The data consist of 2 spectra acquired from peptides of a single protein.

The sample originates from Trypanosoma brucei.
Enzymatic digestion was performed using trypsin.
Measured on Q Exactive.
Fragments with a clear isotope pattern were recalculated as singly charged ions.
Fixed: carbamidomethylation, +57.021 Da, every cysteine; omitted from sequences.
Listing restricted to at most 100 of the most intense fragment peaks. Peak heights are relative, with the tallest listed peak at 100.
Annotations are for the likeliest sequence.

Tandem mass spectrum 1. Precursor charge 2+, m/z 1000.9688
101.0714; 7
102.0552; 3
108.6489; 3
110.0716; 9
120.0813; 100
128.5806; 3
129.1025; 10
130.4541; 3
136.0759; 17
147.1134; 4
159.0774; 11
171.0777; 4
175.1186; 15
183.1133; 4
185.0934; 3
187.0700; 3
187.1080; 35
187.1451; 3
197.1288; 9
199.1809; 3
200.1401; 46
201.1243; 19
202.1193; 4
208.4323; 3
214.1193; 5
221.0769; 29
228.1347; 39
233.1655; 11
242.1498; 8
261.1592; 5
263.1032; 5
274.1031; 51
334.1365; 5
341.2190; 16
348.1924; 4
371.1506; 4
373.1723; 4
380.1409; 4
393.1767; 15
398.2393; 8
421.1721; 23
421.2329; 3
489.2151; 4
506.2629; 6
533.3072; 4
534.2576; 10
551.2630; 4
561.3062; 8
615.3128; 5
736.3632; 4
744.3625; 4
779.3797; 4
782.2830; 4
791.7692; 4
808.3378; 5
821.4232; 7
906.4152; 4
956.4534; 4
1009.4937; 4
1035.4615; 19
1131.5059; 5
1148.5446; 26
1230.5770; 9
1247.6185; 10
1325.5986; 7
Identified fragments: 221.0769 y2, 228.1347 b2, 341.2190 b3, 398.2393 b4, 561.3062 b5, 906.4152 b8, 1035.4615 b9, 1148.5446 b10, 1247.6185 b11, 1230.5770 b11-NH3, 200.1401 a2, 533.3072 a5, 159.0774 int. SA, 183.1133 int. IS-H2O, 187.0700 int. AD, 187.1080 int. VS, 201.1243 int. IS, 233.1655 int. FI-CO, 261.1592 int. FI, 263.1032 int. DF, 274.1031 int. SAD, 348.1924 int. FIS, 373.1723 int. VSAD, 421.1721 int. SADF, 102.0552 immonium E, 120.0813 immonium F, 136.0759 immonium Y
Leading candidate: NILGYTDEELVSADFISD (very strong, 99%)

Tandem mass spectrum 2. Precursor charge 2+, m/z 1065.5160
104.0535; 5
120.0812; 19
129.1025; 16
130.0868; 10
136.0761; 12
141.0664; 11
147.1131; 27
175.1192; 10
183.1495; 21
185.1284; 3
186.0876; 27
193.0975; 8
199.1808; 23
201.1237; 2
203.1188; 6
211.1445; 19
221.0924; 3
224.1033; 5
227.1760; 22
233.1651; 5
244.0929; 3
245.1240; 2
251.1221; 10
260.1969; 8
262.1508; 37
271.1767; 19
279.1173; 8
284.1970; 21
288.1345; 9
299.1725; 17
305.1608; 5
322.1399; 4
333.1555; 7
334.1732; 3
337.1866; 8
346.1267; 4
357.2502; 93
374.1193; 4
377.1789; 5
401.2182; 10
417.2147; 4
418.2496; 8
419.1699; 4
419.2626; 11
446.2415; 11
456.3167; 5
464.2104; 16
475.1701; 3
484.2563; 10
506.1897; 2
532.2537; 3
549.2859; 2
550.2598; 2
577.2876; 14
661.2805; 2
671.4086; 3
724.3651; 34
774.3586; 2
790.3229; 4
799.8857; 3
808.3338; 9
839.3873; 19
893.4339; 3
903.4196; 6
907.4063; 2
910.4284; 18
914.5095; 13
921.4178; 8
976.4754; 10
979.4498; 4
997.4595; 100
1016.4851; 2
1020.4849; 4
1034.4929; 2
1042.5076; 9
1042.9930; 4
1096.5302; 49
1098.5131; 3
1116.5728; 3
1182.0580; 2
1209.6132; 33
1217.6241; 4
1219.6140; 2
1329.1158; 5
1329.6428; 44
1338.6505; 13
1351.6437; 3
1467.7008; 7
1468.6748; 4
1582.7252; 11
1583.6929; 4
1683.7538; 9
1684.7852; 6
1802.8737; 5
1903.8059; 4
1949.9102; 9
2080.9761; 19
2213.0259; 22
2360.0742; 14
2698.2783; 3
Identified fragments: 175.1192 y1, 262.1508 y2, 377.1789 y3, 464.2104 y4, 577.2876 y5, 724.3651 y6, 839.3873 y7, 910.4284 y8, 997.4595 y9, 1096.5302 y10, 1209.6132 y11, 1338.6505 y12, 1467.7008 y13, 1582.7252 y14, 1683.7538 y15, 227.1760 b2, 284.1970 b3, 921.4178 b8, 245.1240 y2-NH3, 979.4498 y9-H2O, 774.3586 b7-H2O, 903.4196 b8-H2O, 1016.4851 b9-H2O, 199.1808 a2, 193.0975 int. GY-CO, 201.1237 int. IS, 221.0924 int. GY, 322.1399 int. GYT, 346.1267 int. TDE, 374.1193 int. DEE, 475.1701 int. TDEE, 120.0812 immonium F, 136.0761 immonium Y
Leading candidate: ILGYTDEELVSADFISDSR (very strong, 99%)

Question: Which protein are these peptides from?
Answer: Glyceraldehyde-3-phosphate dehydrogenase, glycosomal (P22512).

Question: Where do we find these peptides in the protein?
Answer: NILGYTDEELVSADFISD (287-304), ILGYTDEELVSADFISDSR (288-306).

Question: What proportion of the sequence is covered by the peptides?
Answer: Together they cover 20 out of 359 residues (6%).